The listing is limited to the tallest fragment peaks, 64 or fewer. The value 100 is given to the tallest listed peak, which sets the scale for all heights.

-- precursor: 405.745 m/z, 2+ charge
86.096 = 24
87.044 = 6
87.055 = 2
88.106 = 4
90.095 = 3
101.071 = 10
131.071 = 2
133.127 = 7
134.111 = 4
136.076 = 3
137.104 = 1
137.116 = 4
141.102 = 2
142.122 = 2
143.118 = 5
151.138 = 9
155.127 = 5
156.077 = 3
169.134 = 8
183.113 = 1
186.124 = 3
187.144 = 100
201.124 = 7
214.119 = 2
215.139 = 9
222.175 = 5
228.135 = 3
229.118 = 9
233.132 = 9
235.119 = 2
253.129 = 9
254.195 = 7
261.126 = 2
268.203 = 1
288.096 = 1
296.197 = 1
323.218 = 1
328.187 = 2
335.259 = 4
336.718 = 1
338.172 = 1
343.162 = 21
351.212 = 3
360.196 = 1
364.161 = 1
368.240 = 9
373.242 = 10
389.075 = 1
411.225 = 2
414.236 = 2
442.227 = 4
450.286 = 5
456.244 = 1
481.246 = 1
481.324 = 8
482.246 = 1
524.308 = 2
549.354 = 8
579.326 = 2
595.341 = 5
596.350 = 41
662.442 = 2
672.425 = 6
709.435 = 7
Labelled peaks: 86.096 Imm-L/I, 87.055 Imm-N, 137.116 y1-18, 155.127 y1, 186.124 int NV-28, 187.144 a2, 201.124 int LD-28, 214.119 int NV, 215.139 b2, 228.135 int IN, 229.118 int LD, 254.195 y2, 343.162 int DIN, 351.212 y3-17, 368.240 y3, 442.227 int DINV, 456.244 int LDIN, 481.324 y4, 579.326 y5-17, 596.350 y5, 709.435 y6
Leading candidate: TLDINVK[Label:13C(6)15N(2)] - firm, 99%
Formula: C29[13C]6H63N7[15N]2O12 | Calculated mass: 809.4738 Da | Matched intensity: 63% | Bonds covered: 6 of 6 | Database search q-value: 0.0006

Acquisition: Sample: Homo sapiens. The study asks how cells tolerate RNA damage caused by the chemotherapeutic nucleoside analogue azacytidine, and identifies RNF25 as a resistance factor and GCN1/GCN2 as mediators of the integrated stress response. Triple-SILAC-labelled HAP1 cells of different genotypes (control AAVS, RNF25, GCN1 or GCN2 knockout) were treated with cytidine or azacytidine for 4 hours. Labels were pooled, and ubiquitylome (diGly) and phosphoproteome enrichments were analysed. Experimental condition: strain: HAP1; material: cells; dose: 5 µM; time: 4 hours; extract: diGly (ubiquitin remnant) peptide enrichment. enzyme=trypsin. Spectra were acquired by HCD fragmentation; the instrument was Q Exactive Plus.